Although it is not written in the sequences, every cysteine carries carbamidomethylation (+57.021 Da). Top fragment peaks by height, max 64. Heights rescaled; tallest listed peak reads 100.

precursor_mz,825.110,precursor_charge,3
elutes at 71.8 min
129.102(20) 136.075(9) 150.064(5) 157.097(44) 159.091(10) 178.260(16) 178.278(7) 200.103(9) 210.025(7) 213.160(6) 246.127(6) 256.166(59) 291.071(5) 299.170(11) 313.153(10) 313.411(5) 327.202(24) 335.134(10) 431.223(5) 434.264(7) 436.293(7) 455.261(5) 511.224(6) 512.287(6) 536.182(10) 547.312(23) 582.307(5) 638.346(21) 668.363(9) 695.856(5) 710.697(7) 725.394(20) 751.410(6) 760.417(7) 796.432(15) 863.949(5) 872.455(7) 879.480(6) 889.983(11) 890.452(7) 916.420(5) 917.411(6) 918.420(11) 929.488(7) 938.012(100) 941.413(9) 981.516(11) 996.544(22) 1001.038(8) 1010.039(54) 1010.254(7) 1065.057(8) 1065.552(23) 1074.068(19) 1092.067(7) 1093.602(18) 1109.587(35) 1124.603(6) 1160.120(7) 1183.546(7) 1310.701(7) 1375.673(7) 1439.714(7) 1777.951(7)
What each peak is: y4 434.264 | y6 +PH 668.363 | y7 +G 725.394 | y8 +A 796.432 | y10 +SL 996.544 | y11 +Q 1124.603 | y12 +W 1310.701 | y13 +E 1439.714 | y16 +PLK 1777.951 | y17^2+ +P 938.012 | y18^2+ +S 981.516 | y19^2+ +G 1010.039 | y20^2+ +Q 1074.068 | y21^2+ +A 1109.587 | b1 +[+43.0058]-L 157.097 | b2 +V 256.166 | b3 +A 327.202 | b4 +Q 455.261 | b5 +G 512.287 | y17-NH3^2+ 929.488 | y19-H2O^2+ 1001.038 | y20-H2O^2+ 1065.057 | y20-NH3^2+ 1065.552 | a1 129.102 | AQ internal 200.103 | VAQ internal 299.170 | PPLK internal 436.293 | PPLKEW internal 751.410 | W immonium 159.091
Best match: [+43.0058]-LVAQGSPPLKEWQSLAGPHSSKL
How sure: good
Modified residues: carbamylation on the N-terminus
Molecular formula: C111H177N31O33
Calculated mass: 2472.3125 Da
Share of listed intensity explained: 66%
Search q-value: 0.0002
Protein's organism: Mus musculus
Measured neutral mass: 2472.308 Da
Order taken from the database: P8-K10, S14-L15, P18-H19, S20-L23

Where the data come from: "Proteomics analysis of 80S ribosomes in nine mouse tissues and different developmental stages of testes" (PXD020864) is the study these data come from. The sample was obtained from Mus musculus. Conditions of this sample: material: kidney; time: adult; extract: 80S ribosome (monosome) proteins. Proteins were cut into peptides with trypsin. For these measurements the instrument was Orbitrap Fusion Lumos and fragmentation was done by HCD.